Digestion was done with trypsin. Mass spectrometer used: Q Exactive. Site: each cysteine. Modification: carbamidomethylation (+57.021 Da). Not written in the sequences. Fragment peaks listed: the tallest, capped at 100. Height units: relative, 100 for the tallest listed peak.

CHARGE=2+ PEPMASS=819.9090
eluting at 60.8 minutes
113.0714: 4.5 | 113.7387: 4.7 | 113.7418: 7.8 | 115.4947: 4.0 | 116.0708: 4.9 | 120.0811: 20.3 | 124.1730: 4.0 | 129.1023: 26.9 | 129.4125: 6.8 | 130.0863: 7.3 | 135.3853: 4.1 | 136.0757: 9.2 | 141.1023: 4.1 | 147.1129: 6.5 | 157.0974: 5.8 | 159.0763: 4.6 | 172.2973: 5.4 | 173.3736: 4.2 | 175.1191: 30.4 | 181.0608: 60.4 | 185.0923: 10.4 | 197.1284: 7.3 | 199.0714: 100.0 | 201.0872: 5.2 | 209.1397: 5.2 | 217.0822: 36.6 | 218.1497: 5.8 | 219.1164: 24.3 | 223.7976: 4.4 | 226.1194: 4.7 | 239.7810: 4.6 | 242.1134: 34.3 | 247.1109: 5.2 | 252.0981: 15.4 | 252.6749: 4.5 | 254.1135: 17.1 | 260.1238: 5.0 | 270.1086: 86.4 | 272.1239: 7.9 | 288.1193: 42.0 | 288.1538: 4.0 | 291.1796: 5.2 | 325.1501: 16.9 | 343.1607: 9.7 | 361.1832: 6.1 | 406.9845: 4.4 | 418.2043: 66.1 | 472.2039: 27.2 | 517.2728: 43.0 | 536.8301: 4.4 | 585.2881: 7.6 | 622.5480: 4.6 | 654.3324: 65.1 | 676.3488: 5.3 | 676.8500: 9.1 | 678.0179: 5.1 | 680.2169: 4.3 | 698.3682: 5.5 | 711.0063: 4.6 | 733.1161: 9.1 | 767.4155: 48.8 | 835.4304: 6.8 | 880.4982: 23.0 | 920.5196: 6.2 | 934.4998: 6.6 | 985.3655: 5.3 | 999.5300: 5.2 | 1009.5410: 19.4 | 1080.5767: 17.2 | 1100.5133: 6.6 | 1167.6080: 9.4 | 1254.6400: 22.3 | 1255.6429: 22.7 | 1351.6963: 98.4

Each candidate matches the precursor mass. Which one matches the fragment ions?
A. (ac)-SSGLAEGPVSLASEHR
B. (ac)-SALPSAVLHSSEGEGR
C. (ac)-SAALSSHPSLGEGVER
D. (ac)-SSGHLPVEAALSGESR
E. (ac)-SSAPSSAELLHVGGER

E = (ac)-SSAPSSAELLHVGGER. Matched b and y ions: 2 for A, 4 for B, 3 for C, 2 for D and 16 for E.

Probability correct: 0.99
Matched peaks: {"int VG-CO": 129.10, "int VG": 157.10, "int SA": 159.08, "y1": 175.12, "int PS": 185.09, "b2-H2O": 199.07, "int AE": 201.09, "b2": 217.08, "int PSS-H2O": 254.11, "a3": 260.12, "b3-H2O": 270.11, "int PSS": 272.12, "b3": 288.12, "int SAPS": 343.16, "y3": 361.18, "y4": 418.20, "b5": 472.20, "y5": 517.27, "int PSSAEL": 585.29, "y6": 654.33, "y13++": 676.35, "y7": 767.42, "y8": 880.50, "y9": 1009.54, "y10": 1080.58, "y11": 1167.61, "y12": 1254.64, "y12 iso1": 1255.64, "y13": 1351.70}